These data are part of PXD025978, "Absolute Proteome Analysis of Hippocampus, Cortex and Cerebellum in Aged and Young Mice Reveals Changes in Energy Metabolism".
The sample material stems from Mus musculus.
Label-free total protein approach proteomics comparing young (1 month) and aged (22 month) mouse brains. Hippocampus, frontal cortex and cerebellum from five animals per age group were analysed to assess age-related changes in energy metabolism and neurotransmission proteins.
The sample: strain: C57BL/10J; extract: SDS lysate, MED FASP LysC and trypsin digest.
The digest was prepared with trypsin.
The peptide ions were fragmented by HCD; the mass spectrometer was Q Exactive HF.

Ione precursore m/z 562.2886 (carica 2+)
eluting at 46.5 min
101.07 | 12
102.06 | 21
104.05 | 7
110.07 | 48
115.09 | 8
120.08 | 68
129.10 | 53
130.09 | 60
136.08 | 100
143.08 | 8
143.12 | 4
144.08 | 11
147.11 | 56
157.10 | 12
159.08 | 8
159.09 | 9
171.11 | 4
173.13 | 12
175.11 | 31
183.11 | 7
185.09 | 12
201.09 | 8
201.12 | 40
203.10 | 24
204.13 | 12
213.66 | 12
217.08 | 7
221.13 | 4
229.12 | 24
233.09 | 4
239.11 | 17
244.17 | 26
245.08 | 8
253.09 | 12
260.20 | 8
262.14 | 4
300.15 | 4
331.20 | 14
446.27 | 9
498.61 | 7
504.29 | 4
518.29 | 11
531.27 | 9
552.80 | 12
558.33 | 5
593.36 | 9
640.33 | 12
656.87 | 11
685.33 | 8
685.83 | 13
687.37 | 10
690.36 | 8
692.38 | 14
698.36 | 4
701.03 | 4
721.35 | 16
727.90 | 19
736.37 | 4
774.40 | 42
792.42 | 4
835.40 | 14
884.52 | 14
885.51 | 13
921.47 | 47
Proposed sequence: TTFSENLSPK (prob. 0.99)
Mods: none
Formula: C49H78N12O18
Precursor error: +6.2 ppm
Intensity explained: 42%
Bond coverage: 7 of 9
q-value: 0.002
Ion assignments: imm(E) at 102.06 | imm(F) at 120.08 | y1-H2O at 129.10 | y1-NH3 at 130.09 | y1 at 147.11 | a2 at 175.11 | b2-H2O at 185.09 | b2 at 203.10 | y2 at 244.17 | y3 at 331.20 | y5 at 558.33 | y6 at 687.37 | y7 at 774.40 | y8 at 921.47